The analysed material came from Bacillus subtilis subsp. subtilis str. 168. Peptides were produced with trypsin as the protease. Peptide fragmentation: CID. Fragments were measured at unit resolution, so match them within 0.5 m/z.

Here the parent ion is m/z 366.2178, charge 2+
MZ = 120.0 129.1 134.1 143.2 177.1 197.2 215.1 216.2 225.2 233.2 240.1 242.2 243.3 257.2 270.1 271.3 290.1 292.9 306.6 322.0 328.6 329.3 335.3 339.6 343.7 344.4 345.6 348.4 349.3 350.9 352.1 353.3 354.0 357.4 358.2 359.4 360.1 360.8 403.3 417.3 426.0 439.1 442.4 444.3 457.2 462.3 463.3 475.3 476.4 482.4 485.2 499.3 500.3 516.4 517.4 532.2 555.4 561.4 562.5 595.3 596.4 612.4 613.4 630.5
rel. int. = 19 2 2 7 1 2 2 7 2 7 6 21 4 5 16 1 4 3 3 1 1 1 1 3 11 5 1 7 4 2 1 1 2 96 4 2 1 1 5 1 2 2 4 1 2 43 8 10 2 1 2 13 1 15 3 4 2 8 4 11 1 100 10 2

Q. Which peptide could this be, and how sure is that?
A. AKELGLT (secure)

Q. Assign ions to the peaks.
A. [(120.0, "y1"), (216.2, "y2-NH3"), (233.2, "y2"), (290.1, "y3"), (357.4, "precursor-H2O²⁺"), (403.3, "y4"), (442.4, "b4"), (499.3, "b5"), (500.3, "b5 isotope"), (532.2, "y5"), (595.3, "b6-NH3"), (596.4, "b6-NH3 isotope"), (612.4, "b6"), (613.4, "b6 isotope")]